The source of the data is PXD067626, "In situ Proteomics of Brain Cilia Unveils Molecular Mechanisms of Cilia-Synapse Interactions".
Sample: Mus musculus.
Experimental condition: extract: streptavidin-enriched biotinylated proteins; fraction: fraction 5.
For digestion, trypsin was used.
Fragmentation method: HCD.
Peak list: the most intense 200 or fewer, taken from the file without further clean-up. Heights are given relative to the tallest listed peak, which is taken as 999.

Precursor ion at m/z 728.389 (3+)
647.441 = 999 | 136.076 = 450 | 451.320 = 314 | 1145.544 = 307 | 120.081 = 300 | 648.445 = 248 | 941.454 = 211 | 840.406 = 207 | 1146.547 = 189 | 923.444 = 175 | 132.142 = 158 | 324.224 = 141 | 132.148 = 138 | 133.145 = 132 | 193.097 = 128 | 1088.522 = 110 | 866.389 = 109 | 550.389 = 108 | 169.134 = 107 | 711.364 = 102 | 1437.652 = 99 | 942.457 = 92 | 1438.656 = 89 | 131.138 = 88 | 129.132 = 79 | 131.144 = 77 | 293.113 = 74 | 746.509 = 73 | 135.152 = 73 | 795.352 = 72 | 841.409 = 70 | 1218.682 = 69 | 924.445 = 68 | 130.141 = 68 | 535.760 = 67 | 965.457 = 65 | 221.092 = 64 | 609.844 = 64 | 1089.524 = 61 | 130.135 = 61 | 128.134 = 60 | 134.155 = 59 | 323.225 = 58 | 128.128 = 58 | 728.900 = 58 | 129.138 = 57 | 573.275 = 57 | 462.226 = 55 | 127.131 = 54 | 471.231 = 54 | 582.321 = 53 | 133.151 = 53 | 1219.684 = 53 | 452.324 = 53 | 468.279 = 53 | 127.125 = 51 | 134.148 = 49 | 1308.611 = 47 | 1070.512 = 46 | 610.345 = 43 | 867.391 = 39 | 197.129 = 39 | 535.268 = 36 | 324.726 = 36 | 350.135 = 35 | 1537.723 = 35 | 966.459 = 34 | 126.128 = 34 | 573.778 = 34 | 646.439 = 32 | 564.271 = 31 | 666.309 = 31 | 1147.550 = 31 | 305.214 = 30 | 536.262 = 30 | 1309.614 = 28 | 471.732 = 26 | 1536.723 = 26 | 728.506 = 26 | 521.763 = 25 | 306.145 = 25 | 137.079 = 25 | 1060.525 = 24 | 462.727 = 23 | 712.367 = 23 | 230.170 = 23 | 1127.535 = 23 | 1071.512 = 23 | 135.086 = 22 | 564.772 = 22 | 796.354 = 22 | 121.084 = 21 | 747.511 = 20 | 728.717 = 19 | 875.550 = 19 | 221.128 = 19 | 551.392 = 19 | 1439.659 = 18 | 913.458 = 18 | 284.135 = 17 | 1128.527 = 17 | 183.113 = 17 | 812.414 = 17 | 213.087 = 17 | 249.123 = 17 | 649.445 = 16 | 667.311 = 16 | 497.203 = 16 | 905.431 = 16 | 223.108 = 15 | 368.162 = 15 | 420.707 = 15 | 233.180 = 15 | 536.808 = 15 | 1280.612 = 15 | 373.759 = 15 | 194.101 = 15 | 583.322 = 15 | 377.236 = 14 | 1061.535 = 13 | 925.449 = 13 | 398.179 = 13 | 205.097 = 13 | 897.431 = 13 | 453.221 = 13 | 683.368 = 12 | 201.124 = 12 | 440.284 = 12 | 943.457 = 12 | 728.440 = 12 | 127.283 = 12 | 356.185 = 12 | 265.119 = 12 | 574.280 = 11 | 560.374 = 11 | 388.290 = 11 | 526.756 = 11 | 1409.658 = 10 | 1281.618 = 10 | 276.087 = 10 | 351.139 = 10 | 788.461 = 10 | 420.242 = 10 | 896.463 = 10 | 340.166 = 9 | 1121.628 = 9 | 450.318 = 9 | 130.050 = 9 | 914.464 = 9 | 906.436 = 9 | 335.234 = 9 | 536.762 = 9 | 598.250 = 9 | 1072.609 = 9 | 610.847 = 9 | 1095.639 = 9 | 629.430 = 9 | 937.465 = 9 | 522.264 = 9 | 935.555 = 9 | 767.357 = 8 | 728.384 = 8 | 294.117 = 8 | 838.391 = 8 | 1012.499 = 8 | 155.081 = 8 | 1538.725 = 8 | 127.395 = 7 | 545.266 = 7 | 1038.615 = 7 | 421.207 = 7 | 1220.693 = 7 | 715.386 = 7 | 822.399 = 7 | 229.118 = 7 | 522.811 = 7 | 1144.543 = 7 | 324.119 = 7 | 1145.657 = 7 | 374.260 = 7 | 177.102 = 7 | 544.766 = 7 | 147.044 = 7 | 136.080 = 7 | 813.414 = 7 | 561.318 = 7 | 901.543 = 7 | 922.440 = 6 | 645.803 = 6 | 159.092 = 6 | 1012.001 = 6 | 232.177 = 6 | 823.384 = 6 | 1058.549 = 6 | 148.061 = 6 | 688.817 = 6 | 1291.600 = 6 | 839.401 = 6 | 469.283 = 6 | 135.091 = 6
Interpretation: [TMTpro]-YNEETFGYEVPVK[TMTpro] - very strong, 99%
Bonds covered: 12 of 12
Organism: Mus musculus
Precursor neutral mass: 2182.145 Da
Order taken from the database: none
Peaks accounted for: 120.081 = imm F | 121.084 = imm F isotope | 126.128 = reporter | 127.125 = reporter | 127.131 = reporter | 128.128 = reporter | 128.134 = reporter | 129.132 = reporter | 129.138 = reporter | 130.135 = reporter | 130.141 = reporter | 131.138 = reporter | 131.144 = reporter | 132.142 = reporter | 132.148 = reporter | 133.145 = reporter | 133.151 = reporter | 134.148 = reporter | 134.155 = reporter | 135.152 = reporter | 136.076 = imm Y | 137.079 = imm Y isotope | 169.134 = int VP-CO | 177.102 = int FG-CO | 193.097 = int GY-CO | 194.101 = int GY-CO isotope | 197.129 = int VP | 201.124 = int EV-CO | 205.097 = int FG | 221.092 = int GY | 221.128 = int TF-CO | 229.118 = int EV | 249.123 = int TF | 265.119 = int YE-CO | 293.113 = int YE | 294.117 = int YE isotope | 305.214 = cleaved tag | 306.145 = int TFG | 324.224 = y3++ | 324.726 = y3++ isotope | 350.135 = int GYE | 351.139 = int GYE isotope | 368.162 = int FGY | 373.759 = y4++ | 374.260 = y4++ isotope | 440.284 = a1 | 451.320 = y1 | 452.324 = y1 isotope | 468.279 = b1 | 469.283 = b1 isotope | 497.203 = int FGYE | 550.389 = y2 | 551.392 = y2 isotope | 582.321 = b2 | 583.322 = b2 isotope | 629.430 = y3-H2O | 647.441 = y3 | 648.445 = y3 isotope | 649.445 = y3 2nd isotope | 683.368 = a3 | 711.364 = b3 | 712.367 = b3 isotope | 746.509 = y4 | 747.511 = y4 isotope | 812.414 = a4 | 813.414 = a4 isotope | 822.399 = b4-H2O | 823.384 = b4-NH3 | 840.406 = b4 | 841.409 = b4 isotope | 875.550 = y5 | 913.458 = a5 | 914.464 = a5 isotope | 923.444 = b5-H2O | 924.445 = b5-H2O isotope | 925.449 = b5-H2O 2nd isotope | 941.454 = b5 | 942.457 = b5 isotope | 943.457 = b5 2nd isotope | 1038.615 = y6 | 1060.525 = a6 | 1061.535 = a6 isotope | 1070.512 = b6-H2O | 1071.512 = b6-H2O isotope | 1088.522 = b6 | 1089.524 = b6 isotope | 1095.639 = y7 | 1127.535 = b7-H2O | 1145.544 = b7 | 1146.547 = b7 isotope | 1147.550 = b7 2nd isotope | 1280.612 = a8 | 1281.618 = a8 isotope | 1308.611 = b8 | 1309.614 = b8 isotope | 1409.658 = a9 | 1437.652 = b9 | 1438.656 = b9 isotope | 1439.659 = b9 2nd isotope | 1536.723 = b10 | 1537.723 = b10 isotope | 1538.725 = b10 2nd isotope